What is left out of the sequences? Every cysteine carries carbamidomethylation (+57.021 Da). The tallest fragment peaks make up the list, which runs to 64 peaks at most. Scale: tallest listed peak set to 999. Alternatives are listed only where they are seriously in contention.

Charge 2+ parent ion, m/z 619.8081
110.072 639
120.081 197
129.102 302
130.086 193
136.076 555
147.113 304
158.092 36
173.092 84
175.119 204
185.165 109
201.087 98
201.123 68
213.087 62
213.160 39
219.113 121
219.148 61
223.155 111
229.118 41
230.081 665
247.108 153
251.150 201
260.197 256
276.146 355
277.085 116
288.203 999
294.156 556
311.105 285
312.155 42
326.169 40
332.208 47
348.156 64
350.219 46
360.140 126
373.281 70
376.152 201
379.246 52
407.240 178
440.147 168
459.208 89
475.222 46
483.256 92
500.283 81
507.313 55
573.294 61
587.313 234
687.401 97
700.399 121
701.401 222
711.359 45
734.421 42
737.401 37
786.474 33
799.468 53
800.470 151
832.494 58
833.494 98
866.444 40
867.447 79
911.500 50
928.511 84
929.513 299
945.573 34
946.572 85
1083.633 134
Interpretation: YM[Oxidation]EVLSPDLR
How sure: 99%
Molecular formula: C54H87N13O18S; Calculated mass: 1237.6013 Da; Share of listed intensity explained: 33%; Bond coverage: 7 of 9; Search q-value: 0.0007
Labelled peaks:
110.072 639 ?
120.081 197 ?
129.102 302 ?
130.086 193 ?
136.076 555 Y immonium
147.113 304 ?
158.092 36 y1-NH3
173.092 84 ?
175.119 204 y1
185.165 109 ?
201.087 98 ?
201.123 68 ?
213.087 62 ?
213.160 39 ?
219.113 121 ?
219.148 61 ?
223.155 111 ?
229.118 41 ?
230.081 665 ?
247.108 153 b2-CH4SO
251.150 201 ?
260.197 256 ?
276.146 355 ?
277.085 116 ?
288.203 999 y2
294.156 556 ?
311.105 285 b2
312.155 42 ?
326.169 40 PDL internal
332.208 47 ?
348.156 64 ?
350.219 46 ?
360.140 126 ?
373.281 70 ?
376.152 201 b3-CH4SO
379.246 52 ?
407.240 178 ?
440.147 168 b3
459.208 89 ?
475.222 46 b4-CH4SO
483.256 92 y4-NH3
500.283 81 y4
507.313 55 ?
573.294 61 ?
587.313 234 y5
687.401 97 ?
700.399 121 y6
701.401 222 ?
711.359 45 ?
734.421 42 ?
737.401 37 ?
786.474 33 ?
799.468 53 y7
800.470 151 ?
832.494 58 ?
833.494 98 ?
866.444 40 ?
867.447 79 ?
911.500 50 ?
928.511 84 y8
929.513 299 ?
945.573 34 ?
946.572 85 ?
1083.633 134 ?

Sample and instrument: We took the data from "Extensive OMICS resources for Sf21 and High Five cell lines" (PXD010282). The study's record names Spodoptera frugiperda and Trichoplusia ni. Recorded for this sample: strain: Sf21; material: cells; extract: tryptic peptides, high pH reversed-phase prefractionated; method: MaxQuant Andromeda peak list, HCD FTMS. Digestion was done with trypsin. Where isotope peaks gave a fragment's charge, it was converted to its singly charged m/z.